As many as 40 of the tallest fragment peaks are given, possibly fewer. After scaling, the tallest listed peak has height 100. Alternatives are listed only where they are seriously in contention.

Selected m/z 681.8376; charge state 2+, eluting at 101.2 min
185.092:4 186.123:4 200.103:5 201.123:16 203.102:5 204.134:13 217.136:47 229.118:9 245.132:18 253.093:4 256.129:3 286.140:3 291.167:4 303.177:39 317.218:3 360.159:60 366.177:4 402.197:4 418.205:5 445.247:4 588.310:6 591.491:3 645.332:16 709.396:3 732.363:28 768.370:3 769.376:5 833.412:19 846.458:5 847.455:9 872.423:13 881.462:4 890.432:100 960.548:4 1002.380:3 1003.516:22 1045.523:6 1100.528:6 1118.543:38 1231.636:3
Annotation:
m/z 303.177: y3
m/z 418.205: y4
m/z 588.310: y6
m/z 645.332: y7
m/z 732.363: y8
m/z 833.412: y9
m/z 890.432: y10
m/z 1003.516: y11
m/z 1118.543: y12
m/z 1231.636: y13
m/z 245.132: b2
m/z 360.159: b3
m/z 872.423: y10-H2O
m/z 1100.528: y12-H2O
m/z 217.136: a2
m/z 201.123: int(LD-CO)
m/z 229.118: int(LD)
m/z 286.140: int(DIG)
Candidate: MLDIGTSGGLDGAR
Est. probability: 0.99
Modified residues: none
Formula: C55H95N17O21S
Matched intensity: 81%
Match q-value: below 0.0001
Protein: 6-phosphogluconate dehydrogenase, decarboxylating, putative (CT1874, Q8KBB5)
Precursor neutral mass: 1361.661 Da

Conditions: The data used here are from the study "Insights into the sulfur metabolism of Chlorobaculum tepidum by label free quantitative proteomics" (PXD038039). Biological source: Chlorobaculum tepidum TLS. Conditions of this sample: material: whole cell lysate; time: 40 hours post incubation. Enzyme used for proteolysis: trypsin. Fragmentation method: HCD.